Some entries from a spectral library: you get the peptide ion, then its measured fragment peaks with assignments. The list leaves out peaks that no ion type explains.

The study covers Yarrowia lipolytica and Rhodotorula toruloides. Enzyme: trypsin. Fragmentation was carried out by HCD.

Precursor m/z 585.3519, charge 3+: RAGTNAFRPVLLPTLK
120.080 4 immonium F
129.102 19 y1-H2O
130.086 17 y1-NH3
147.112 32 y1
171.112 3 int. PT-CO
181.097 5 int. PT-H2O
187.144 10 int. TL-CO
199.106 3 int. PT
215.139 4 int. TL
242.186 3 y2-H2O
260.196 19 y2
437.735 17 b8^2
440.286 3 y4-H2O
458.295 14 y4
535.794 7 b10^2
571.289 4 b6
579.349 57 p-H2O^3
592.338 27 b11^2
648.880 100 b12^2
738.924 36 b14-H2O^2
747.929 81 b14^2
790.475 45 y15-H2O^2
795.464 5 b15-H2O^2
799.474 5 y15^2
804.471 75 b15^2
880.583 8 y8
954.486 8 b9-NH3
Est. probability: 0.99